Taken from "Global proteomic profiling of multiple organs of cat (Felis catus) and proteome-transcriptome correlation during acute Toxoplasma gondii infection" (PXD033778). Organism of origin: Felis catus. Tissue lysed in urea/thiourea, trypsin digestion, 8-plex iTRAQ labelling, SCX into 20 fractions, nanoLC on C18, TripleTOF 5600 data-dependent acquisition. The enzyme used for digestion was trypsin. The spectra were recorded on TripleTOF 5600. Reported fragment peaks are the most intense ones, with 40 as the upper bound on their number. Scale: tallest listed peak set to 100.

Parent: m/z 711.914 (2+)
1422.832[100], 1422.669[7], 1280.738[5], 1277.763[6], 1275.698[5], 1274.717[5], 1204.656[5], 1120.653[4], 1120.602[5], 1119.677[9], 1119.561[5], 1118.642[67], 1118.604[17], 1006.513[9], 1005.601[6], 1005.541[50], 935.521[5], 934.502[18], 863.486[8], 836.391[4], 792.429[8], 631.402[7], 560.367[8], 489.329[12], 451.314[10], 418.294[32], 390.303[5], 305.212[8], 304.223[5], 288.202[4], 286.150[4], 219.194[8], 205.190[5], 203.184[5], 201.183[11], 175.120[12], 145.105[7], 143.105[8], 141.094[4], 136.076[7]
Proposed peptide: (itraq8)-LAAAYNLVQR, highly likely
Calculated monoisotopic mass: 1421.8298 Da; Bond coverage: 6 of 9; Protein match: ATP-dependent 6-phosphofructokinase (PFKL, A0ABI7XWV2); Protein positions: 99-108; Neutral mass: 1421.813 Da; Order taken from the database: Y5-V8
Identified fragments: 136.08 imm(Y), 175.12 y1, 286.15 y2-17, 305.21 tag ion, 390.30 a1, 418.29 b1, 489.33 b2, 560.37 b3, 631.40 b4, 792.43 y6, 934.50 y8, 1005.54 y9, 1120.65 b8, 1422.83 prec